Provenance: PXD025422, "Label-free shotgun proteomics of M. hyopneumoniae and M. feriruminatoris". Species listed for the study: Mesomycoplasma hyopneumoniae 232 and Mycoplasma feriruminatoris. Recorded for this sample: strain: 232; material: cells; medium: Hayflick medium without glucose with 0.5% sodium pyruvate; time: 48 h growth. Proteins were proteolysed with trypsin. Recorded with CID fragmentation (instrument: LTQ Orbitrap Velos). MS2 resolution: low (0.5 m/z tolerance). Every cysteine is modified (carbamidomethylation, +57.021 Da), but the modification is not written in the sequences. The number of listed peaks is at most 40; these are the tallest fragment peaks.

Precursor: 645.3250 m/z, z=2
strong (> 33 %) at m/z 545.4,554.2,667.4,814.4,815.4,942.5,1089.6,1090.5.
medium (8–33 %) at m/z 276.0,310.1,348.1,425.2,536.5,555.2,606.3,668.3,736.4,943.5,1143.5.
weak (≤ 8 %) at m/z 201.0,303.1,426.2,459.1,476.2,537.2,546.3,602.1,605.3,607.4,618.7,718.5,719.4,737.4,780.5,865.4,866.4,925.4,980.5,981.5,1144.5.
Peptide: SLFQFIEDYK
Match confidence: near certain
Formula: C62H88N12O18 | Calculated mass: 1288.6340 Da | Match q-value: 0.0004 | Measured neutral mass: 1288.635 Da | Order not fixed by the main ion series: S1-L2
Peak assignments: b_2 at 201.0; y_2 at 310.1; b_3 at 348.1; y_3 at 425.2; y_3 isotope at 426.2; b_4-NH3 at 459.1; b_4 at 476.2; y_8-H2O^2+ at 536.5; y_4-NH3 at 537.2; y_8^2+ at 545.4; y_4 at 554.2; y_4 isotope at 555.2; b_5-H2O at 605.3; b_5-NH3 at 606.3; b_5-NH3 isotope at 607.4; y_5 at 667.4; y_5 isotope at 668.3; b_6-H2O at 718.5; b_6-NH3 at 719.4; b_6 at 736.4; b_6 isotope at 737.4; y_6 at 814.4; y_6 isotope at 815.4; b_7 at 865.4; b_7 isotope at 866.4; y_7-NH3 at 925.4; y_7 at 942.5; y_7 isotope at 943.5; b_8 at 980.5; b_8 isotope at 981.5; y_8 at 1089.6; y_8 isotope at 1090.5; b_9 at 1143.5; b_9 isotope at 1144.5